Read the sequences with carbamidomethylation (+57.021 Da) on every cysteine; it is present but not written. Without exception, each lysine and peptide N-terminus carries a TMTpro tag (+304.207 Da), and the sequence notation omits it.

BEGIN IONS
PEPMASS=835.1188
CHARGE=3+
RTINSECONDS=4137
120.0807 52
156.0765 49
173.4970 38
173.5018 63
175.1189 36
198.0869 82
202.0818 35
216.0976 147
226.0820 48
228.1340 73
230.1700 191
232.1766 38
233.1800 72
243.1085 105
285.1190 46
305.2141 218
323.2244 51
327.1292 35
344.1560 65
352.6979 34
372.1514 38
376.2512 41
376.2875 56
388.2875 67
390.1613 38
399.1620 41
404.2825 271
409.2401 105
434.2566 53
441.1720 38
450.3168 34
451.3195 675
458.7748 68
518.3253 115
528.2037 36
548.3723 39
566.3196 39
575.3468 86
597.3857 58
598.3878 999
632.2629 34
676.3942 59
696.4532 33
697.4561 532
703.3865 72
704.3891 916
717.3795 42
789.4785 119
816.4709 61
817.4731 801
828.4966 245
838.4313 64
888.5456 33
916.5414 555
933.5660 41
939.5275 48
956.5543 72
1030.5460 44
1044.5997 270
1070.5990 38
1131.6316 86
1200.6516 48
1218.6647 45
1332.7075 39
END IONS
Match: VNGEIVQSSNTNQMVFK (prob. 0.99)
Theoretical neutral mass: 2502.3398 Da | Intensity explained: 80% | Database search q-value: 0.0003 | Residues the ladder does not order: none
Peak labels: 120.0807 is imm(F), 198.0869 is internal-QS-H2O, 202.0818 is internal-SN, 216.0976 is internal-QS, 228.1340 is internal-VQ, 243.1085 is internal-NQ, 305.2141 is tag ion, 344.1560 is internal-TNQ, 376.2875 is a1, 390.1613 is internal-SSNT, 404.2825 is b1, 451.3195 is y1, 518.3253 is b2, 575.3468 is b3, 598.3878 is y2, 676.3942 is a4, 697.4561 is y3, 704.3891 is b4, 789.4785 is a5, 817.4731 is b5, 828.4966 is y4, 888.5456 is a6, 916.5414 is b6, 939.5275 is y5-NH3, 956.5543 is y5, 1044.5997 is b7, 1070.5990 is y6, 1131.6316 is b8, 1200.6516 is b9-H2O, 1218.6647 is b9, 1332.7075 is b10

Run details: This one is from Rattus norvegicus. Recorded for this sample: material: whole brain. The enzyme used for digestion was trypsin. Acquired on Orbitrap Fusion with HCD.